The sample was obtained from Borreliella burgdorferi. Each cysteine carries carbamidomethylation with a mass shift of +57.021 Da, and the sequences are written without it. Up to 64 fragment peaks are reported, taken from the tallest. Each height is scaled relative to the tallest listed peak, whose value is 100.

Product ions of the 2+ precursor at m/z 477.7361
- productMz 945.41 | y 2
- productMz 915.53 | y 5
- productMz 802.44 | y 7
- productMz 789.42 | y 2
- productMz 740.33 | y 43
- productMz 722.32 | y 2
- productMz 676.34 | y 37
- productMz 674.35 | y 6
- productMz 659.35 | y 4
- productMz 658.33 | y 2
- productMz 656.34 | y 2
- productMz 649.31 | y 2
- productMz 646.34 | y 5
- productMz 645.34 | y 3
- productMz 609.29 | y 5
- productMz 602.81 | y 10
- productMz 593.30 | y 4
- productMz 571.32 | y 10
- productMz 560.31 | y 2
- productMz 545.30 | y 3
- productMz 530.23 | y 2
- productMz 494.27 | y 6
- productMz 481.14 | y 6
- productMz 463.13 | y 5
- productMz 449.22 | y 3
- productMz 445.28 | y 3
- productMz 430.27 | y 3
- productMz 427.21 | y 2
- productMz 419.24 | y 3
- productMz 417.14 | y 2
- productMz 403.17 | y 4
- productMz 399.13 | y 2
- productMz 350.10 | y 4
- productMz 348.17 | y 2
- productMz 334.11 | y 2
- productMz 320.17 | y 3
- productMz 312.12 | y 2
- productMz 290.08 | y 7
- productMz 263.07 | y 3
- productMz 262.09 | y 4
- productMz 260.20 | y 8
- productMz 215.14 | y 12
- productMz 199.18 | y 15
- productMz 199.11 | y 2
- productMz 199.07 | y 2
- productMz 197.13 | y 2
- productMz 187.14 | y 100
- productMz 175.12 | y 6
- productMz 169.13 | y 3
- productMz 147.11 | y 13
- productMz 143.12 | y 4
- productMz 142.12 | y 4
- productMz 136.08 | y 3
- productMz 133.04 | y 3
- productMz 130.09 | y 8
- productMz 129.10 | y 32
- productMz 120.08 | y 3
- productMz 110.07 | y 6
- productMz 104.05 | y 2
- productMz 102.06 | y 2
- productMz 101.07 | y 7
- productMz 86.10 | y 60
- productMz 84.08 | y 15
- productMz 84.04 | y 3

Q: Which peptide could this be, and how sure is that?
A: TIMDSM(+15.99)IK
Probability: 0.98

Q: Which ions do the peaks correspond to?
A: 84.08 [immonium K-NH3]; 86.10 [immonium L/I]; 104.05 [immonium M]; 129.10 [y1-H2O]; 130.09 [y1-NH3]; 147.11 [y1]; 187.14 [a2]; 197.13 [b2-H2O]; 215.14 [b2]; 260.20 [y2]; 334.11 [internal MDS]; 350.10 [internal DSM(+15.99)]; 427.21 [y7^2]; 430.27 [y4-CH4SO]; 481.14 [internal MDSM(+15.99)]; 494.27 [y4]; 530.23 [b5-H2O]; 545.30 [y5-CH4SO]; 609.29 [y5]; 676.34 [y6-CH4SO]; 722.32 [y6-H2O]; 740.33 [y6]; 789.42 [y7-CH4SO]

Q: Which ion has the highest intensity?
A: The peak at m/z 187.14 belongs to a2, i.e. the first 2 residues (TI), charge 1+, minus CO.

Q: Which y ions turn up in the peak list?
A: y1, y2, y4, y5, y6 and y7.

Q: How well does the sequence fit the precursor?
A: Taking 477.7354 as the calculated m/z, the error equals +1.5 ppm.